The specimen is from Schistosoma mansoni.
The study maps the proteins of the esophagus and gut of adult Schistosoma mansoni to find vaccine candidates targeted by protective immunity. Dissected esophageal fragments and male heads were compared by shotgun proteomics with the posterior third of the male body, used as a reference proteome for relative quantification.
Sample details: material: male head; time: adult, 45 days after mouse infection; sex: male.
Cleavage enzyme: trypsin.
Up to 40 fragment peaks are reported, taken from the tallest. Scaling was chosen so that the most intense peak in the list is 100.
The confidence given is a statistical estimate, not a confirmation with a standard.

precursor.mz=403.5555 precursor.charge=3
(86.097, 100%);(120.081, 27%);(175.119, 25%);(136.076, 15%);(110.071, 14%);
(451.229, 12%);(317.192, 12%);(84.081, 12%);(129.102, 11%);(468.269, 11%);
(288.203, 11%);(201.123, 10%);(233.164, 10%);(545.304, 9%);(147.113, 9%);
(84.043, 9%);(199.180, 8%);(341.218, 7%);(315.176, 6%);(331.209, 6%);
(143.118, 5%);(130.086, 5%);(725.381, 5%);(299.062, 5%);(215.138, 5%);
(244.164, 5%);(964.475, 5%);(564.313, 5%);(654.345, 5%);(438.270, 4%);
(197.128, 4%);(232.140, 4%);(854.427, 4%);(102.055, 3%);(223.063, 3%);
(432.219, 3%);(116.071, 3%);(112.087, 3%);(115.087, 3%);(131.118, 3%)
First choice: ILQEAWHVGR [firm]
Formula: C55H85N17O14
Calculated mass: 1207.6462 Da
Error: -1.3 ppm
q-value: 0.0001
Protein: EF-hand domain-containing protein (A0A5K4FCA5)
Position in protein: 322-331
Organism: Schistosoma mansoni
Measured neutral mass: 1207.645 Da
Residues whose order the peaks leave open: I1-Q3
Marked peaks: y1+ = 175.119 | y2+ = 232.140 | y3+ = 331.209 | y4+ = 468.269 | y5+ = 654.345 | y6+ = 725.381 | y7+ = 854.427 | y8-H2O+ = 964.475 | a2+ = 199.180 | immonium E-H2O = 84.043 | immonium L/I = 86.097 | immonium E = 102.055 | immonium H = 110.071 | immonium R-NH3 = 112.087